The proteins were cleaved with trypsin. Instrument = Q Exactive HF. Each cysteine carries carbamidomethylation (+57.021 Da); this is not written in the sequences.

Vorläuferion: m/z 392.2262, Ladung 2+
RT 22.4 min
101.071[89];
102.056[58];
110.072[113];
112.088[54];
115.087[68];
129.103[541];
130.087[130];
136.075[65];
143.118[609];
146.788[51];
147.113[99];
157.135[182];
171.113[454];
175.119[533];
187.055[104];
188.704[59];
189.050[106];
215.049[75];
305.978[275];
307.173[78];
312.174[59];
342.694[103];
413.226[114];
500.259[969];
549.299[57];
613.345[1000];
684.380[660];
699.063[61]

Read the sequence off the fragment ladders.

Precursor record: m/z 392.2262 | charge 2+ | neutral mass 782.438 Da.

y series from the C-terminal end, starting value H2O + H+ (19.018):
y1 175.119: +156.101 = R
y2 312.174: +137.055 = H
y3 413.226: +101.052 = T
y4 500.259: +87.033 = S
y5 613.345: +113.086 = L/I
y6 684.380: +71.035 = A
Step from the final y ion to the whole peptide (MH+): 99.07 = V

For the matched peptide, VALSTHR, the calculated mass is 782.440 Da. Note that the steps do not separate L from I.

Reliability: very strong, 99%
Fragment annotation:
- 110.072: immonium H
- 112.088: immonium R-17
- 143.118: a2
- 171.113: b2
- 175.119: y1
- 307.173: y5^2+
- 312.174: y2
- 342.694: y6^2+
- 413.226: y3
- 500.259: y4
- 613.345: y5
- 684.380: y6